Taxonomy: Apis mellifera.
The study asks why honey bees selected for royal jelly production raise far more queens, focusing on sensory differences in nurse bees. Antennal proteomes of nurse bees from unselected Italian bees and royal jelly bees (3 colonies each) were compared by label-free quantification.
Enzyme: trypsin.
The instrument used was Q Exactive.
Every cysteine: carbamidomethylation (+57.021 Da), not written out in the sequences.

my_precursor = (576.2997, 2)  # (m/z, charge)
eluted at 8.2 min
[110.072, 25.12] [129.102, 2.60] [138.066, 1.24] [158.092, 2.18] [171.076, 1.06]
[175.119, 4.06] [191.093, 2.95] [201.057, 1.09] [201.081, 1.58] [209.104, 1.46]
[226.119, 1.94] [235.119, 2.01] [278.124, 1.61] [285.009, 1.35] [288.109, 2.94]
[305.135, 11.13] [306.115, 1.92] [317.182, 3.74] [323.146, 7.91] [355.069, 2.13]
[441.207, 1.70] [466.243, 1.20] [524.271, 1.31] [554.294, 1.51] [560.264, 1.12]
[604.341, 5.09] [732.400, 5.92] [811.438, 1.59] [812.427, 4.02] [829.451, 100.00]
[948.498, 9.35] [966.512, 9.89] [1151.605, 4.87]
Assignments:
175.119	y1
604.341	y5
732.400	y6
829.451	y7
966.512	y8
323.146	b3
811.438	y7-18
812.427	y7-17
948.498	y8-18
305.135	b3-18
158.092	a2
209.104	int AH
226.119	int PQ
235.119	int HP
441.207	int PQSQ
554.294	int PQSQI
110.072	H immonium
Sequences that fit:
#1 NAHPQSQITR | 0.99
PTMs: none
Monoisotopic mass: 1150.5843 Da
Error: +0.5 ppm
Backbone bonds with an ion: 5 of 9
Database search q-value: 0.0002
Protein match: Actin-interacting protein 1 (412495, A0A7M7RAR1)
Protein's organism: Apis mellifera
Residues whose order the peaks leave open: N1-A2, S6-T9